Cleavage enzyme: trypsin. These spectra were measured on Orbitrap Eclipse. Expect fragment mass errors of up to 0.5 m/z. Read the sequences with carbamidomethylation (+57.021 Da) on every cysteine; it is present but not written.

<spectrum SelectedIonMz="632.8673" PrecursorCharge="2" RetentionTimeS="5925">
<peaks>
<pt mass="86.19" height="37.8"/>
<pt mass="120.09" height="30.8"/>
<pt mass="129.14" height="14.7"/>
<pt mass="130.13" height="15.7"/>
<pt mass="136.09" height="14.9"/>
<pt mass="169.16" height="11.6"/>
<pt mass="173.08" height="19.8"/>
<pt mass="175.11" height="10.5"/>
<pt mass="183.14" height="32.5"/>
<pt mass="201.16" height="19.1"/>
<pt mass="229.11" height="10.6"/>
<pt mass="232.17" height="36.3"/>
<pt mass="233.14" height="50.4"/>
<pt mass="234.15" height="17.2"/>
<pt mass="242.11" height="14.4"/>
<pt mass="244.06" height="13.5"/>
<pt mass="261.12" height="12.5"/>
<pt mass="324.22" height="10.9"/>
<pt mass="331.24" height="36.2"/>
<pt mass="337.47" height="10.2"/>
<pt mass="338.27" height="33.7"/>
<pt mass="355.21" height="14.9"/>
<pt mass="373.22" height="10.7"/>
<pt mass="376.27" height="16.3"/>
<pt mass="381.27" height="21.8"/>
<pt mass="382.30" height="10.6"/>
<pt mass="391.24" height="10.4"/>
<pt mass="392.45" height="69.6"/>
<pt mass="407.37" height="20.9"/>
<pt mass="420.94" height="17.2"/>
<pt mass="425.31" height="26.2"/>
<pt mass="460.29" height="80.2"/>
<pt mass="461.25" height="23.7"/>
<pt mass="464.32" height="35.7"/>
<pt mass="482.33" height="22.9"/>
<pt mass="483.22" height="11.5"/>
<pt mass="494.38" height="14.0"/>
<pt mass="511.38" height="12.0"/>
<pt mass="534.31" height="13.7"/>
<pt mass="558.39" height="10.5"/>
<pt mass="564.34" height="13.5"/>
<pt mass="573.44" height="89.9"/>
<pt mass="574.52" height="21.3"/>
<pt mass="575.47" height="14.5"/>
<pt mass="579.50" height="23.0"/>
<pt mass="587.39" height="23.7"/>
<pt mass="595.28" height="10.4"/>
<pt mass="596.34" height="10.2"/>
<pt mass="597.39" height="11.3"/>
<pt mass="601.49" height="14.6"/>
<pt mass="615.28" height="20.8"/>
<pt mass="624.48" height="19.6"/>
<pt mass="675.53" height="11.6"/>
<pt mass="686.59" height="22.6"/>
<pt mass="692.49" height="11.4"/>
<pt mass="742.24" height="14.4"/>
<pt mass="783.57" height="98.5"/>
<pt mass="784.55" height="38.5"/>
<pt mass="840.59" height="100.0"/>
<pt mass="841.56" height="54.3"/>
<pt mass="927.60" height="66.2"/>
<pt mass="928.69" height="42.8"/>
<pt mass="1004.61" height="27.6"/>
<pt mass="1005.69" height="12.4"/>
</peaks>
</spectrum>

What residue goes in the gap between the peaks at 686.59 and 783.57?
Here the gap is 96.98, a match for proline (P) with its residue mass of 97.05.

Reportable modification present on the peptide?
Yes, the following: cyclisation to pyroglutamate on the N-terminus.

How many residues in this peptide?
Peptide length = 12 residues.

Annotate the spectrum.
y1 (175.11); y2 (232.17); y3 (331.24); y4 (460.29); y5 (573.44); y6 (686.59); y7 (783.57); y7^2+ (392.45); y8 (840.59); y8^2+ (420.94); y9 (927.60); b3 (338.27); b4 (425.31); b5 (482.33); b6 (579.50); b7 (692.49); b4-H2O (407.37); b7-NH3 (675.53); b5-H2O or y9^2+ (464.32); imm L/I (86.19); y4 iso1 (461.25); y5 iso1 (574.52); y7 iso1 (784.55); y8 iso1 (841.56); y9 iso1 (928.69)

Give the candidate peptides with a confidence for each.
{"[-17.0265]-QLLSGPLLEVGR": 0.99}

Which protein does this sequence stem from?
RAP domain-containing protein (TGME49_237010, S8EW79), residues 626 to 637.

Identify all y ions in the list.
y1, y2, y3, y4, y5, y6, y7, y8 and y9.